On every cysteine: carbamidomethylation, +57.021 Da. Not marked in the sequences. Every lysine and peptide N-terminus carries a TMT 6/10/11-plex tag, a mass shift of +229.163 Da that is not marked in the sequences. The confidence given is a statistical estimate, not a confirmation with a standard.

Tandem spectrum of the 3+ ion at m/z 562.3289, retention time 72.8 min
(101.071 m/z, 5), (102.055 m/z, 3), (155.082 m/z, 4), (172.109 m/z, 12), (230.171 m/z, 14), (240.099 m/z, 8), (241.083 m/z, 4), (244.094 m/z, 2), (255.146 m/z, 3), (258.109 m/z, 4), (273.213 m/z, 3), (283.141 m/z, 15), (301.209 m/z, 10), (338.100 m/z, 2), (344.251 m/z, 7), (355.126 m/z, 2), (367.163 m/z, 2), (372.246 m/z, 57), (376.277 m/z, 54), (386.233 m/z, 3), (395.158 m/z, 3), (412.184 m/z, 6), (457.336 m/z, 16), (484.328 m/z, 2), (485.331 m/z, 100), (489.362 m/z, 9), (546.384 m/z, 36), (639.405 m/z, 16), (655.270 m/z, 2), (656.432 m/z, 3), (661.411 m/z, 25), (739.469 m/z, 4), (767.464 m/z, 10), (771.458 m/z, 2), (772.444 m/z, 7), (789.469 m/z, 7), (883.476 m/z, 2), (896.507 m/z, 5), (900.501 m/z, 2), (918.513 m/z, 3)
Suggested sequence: AAIPGQEQDGIK (very high)
Modifications: only the fixed ones
Elemental formula: C68[13C]8H127N17[15N]2O23
Calculated mass: 1683.9561 Da
Mass error: +5.2 ppm
Explained intensity: 93%
Bonds covered: 10 of 11
Observed mass: 1683.965 Da
Order not shown by the fragments: P4-G5
Fragment annotation: Imm-Q at 101.071; Imm-E at 102.055; int. PG at 155.082; intact tag at 230.171; int. QE-H2O at 240.099; int. QD at 244.094; int. QE at 258.109; a1 at 273.213; int. PGQ at 283.141; b1 at 301.209; a2 at 344.251; b2 at 372.246; y1 at 376.277; y5-H2O++ at 386.233; int. PGQE at 412.184; a3 at 457.336; b3 at 485.331; y2 at 489.362; y3 at 546.384; b5 at 639.405; int. PGQEQD at 655.270; y4 at 661.411; a6 at 739.469; b6 at 767.464; y5-H2O at 771.458; y5-NH3 at 772.444; y5 at 789.469; b7 at 896.507; y6-H2O at 900.501; y6 at 918.513

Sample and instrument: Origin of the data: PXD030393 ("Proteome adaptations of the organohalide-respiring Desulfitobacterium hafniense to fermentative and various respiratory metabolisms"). The analysed material came from Desulfitobacterium hafniense DCB-2. Conditions of this sample: strain: DCB-2; material: cells; extract: OFF-Gel peptide fraction; fraction: 02. The digesting enzyme was trypsin. The peptide ions were fragmented by HCD; the mass spectrometer was Orbitrap Fusion Lumos.